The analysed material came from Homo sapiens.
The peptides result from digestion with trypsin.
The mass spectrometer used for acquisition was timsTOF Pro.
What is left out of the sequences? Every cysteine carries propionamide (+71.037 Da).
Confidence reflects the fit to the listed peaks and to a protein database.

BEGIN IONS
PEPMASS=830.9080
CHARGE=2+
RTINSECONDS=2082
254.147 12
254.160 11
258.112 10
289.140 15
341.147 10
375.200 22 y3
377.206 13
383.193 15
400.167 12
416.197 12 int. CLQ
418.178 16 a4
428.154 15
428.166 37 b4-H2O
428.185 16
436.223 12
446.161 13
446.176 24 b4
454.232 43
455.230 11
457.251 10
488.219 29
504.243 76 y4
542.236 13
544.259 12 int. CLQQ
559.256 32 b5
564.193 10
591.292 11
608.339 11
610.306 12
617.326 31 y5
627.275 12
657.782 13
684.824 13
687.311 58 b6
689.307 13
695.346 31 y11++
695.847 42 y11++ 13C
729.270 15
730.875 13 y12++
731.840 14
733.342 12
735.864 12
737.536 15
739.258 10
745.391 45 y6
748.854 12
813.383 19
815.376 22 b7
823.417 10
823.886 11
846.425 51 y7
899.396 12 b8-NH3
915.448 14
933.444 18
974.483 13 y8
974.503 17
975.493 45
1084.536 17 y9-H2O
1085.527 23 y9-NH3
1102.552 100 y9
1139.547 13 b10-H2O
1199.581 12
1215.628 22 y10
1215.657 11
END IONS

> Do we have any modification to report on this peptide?
None to report.

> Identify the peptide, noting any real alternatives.
EAACLQQTQIEEAR
How sure: 99%

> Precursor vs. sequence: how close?
Taking 830.9016 as the calculated m/z, the error equals +7.7 ppm.

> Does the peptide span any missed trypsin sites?
Zero.

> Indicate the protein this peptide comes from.
Agrin (AGRN, O00468), residues 647 to 660.